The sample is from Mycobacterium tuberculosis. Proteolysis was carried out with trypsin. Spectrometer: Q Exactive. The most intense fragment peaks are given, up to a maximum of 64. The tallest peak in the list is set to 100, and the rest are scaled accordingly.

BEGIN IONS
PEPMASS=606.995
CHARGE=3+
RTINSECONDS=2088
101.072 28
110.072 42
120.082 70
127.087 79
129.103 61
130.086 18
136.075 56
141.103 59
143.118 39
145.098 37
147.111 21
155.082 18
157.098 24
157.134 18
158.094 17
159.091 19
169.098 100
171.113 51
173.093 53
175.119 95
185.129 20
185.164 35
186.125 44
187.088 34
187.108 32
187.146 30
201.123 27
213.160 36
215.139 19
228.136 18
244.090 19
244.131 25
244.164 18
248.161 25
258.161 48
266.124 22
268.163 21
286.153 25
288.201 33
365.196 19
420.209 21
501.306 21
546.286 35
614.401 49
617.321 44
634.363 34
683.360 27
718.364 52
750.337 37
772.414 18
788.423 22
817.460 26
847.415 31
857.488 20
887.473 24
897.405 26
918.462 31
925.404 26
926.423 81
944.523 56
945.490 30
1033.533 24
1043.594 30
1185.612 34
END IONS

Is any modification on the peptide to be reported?
Modifications to report: none.

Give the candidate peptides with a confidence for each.
VAVVHQPGLAETAEEIR
How sure: almost certain, 99%

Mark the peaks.
175.119 [y1], 718.364 [y6], 171.113 [b2], 617.321 [y5], 110.072 [H immonium], 143.118 [a2], 546.286 [y4], 634.363 [b6], 1185.612 [y11], 288.201 [y2], 847.415 [y7], 918.462 [y8], 101.072 [Q immonium], 268.163 [PGL internal], 158.094 [y1-17]